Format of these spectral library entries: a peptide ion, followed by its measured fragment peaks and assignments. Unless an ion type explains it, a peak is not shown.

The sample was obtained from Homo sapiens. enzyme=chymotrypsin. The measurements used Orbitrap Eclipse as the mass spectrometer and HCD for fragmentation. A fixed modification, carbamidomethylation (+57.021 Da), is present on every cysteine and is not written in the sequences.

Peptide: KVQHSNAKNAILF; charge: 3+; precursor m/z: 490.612
• 166.086 / 100 "y1"
• 120.081 / 92 "F immonium"
• 539.795 / 67 "b10^2"
• 279.172 / 37 "y2"
• 596.337 / 35 "b11^2"
• 765.411 / 34 "b7"
• 531.284 / 33 "b10-17^2"
• 493.292 / 30 "b4"
• 504.279 / 27 "b9^2"
• 893.504 / 26 "b8"
• 495.768 / 19 "b9-17^2"
• 186.088 / 18 "internal NA"
• 495.275 / 18 "b9-18^2"
• 587.826 / 15 "b11-17^2"
• 447.255 / 13 "b8^2"
• 530.794 / 10 "b10-18^2"
• 356.231 / 10 "b3"
• 158.093 / 10 "internal NA-28"
• 748.381 / 9 "b7-17"
• 694.370 / 9 "b6"
• 299.173 / 8 "internal NAI"
• 1007.563 / 8 "b9"
• 228.171 / 7 "b2"
• 1078.593 / 7 "b10"
Est. probability: 0.99

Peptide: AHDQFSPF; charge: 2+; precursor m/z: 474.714
• 263.139 / 100 "y2"
• 120.080 / 46 "F immonium"
• 209.103 / 29 "b2"
• 452.190 / 23 "b4"
• 324.131 / 21 "b3"
• 668.281 / 19 "b6-18"
• 166.086 / 18 "y1"
• 599.259 / 12 "b5"
• 686.293 / 12 "b6"
• 571.266 / 6 "a5"
• 350.171 / 5 "y3"
• 306.119 / 5 "b3-18"
• 181.108 / 5 "a2"
• 381.155 / 4 "internal HDQ"
Est. probability: 0.99